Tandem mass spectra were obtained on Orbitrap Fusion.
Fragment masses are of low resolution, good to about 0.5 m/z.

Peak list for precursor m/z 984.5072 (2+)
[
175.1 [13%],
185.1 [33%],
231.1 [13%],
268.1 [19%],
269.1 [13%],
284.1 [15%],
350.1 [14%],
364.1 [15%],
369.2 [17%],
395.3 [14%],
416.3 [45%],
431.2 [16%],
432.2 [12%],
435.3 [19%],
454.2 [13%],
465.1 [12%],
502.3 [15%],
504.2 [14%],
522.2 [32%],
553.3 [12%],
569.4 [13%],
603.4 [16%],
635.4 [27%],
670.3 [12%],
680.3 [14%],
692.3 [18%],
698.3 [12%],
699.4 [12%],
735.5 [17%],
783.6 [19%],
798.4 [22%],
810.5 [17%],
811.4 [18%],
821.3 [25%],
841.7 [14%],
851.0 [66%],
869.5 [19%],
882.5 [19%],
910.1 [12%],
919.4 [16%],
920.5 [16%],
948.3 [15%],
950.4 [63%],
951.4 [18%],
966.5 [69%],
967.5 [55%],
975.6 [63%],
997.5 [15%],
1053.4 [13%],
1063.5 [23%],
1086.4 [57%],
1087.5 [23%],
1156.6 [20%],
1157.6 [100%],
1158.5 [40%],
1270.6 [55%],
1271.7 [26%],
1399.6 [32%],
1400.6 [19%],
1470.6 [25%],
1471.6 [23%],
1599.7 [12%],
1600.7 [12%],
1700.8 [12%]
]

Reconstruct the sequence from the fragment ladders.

The precursor m/z of 984.5072 at charge 2+ translates to a neutral mass of 1967.000 Da.

y ions in order from the C-terminus, measured from water plus a proton (19.018):
y ion 185.1: +166.1 = an unread stretch
y ion 435.3: +250.2 = a gap (could be H + L/I, or S + Y, in either order)
y ion 692.3: +257.0 = a gap (could be A + W, or C(+57.02) + P, or E + K/Q, or R + T, in either order)
y ion 821.3: +129.0 = E
y ion 950.4: +129.1 = E
y ion 1086.4: +136.0 = an unread stretch
y ion 1157.6: +71.2 = A
y ion 1270.6: +113.0 = L/I
y ion 1399.6: +129.0 = E
y ion 1470.6: +71.0 = A
y ion 1599.7: +129.1 = E
y ion 1700.8: +101.1 = T
From the last y ion up to MH+: 267.2 = an unread stretch

b fragments, read from the N-terminus, starting with one proton (1.007):
b ion 268.1: +267.1 = an unread stretch
b ion 369.2: +101.1 = T
b ion 698.3: +329.1 = an unread stretch
b ion 811.4: +113.1 = L/I
b ion 882.5: +71.1 = A

What the steps support is [gap 267.1]TEAELA[gap 136.0]EE[gap 257.0][gap 250.2][gap 166.1]; they leave the rest open. L stands for leucine or isoleucine, which have the same mass.

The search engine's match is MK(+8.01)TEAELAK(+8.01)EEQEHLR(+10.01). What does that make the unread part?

267.1 = MK(+8.01) (calculated 267.150)
136.0 = K(+8.01) (calculated 136.109)
257.0 = QE (calculated 257.101)
250.2 = HL (calculated 250.143)
166.1 = R(+10.01) (calculated 166.109)
Total: 1966.999 Da calculated, 1967.000 Da from the precursor.

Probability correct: 0.99
Annotated peaks: 185.1 is y1, 268.1 is b2, 369.2 is b3, 435.3 is y3, 670.3 is a6, 680.3 is b6-H2O, 692.3 is y5, 698.3 is b6, 811.4 is b7, 821.3 is y6, 851.0 is y14(2+), 882.5 is b8, 910.1 is y15-H2O(2+), 919.4 is y15(2+), 950.4 is y7, 951.4 is y7 iso1, 975.6 is prec-H2O(2+), 1086.4 is y8, 1087.5 is y8 iso1, 1157.6 is y9, 1158.5 is y9 iso1, 1270.6 is y10, 1271.7 is y10 iso1, 1399.6 is y11, 1400.6 is y11 iso1, 1470.6 is y12, 1471.6 is y12 iso1, 1599.7 is y13, 1600.7 is y13 iso1, 1700.8 is y14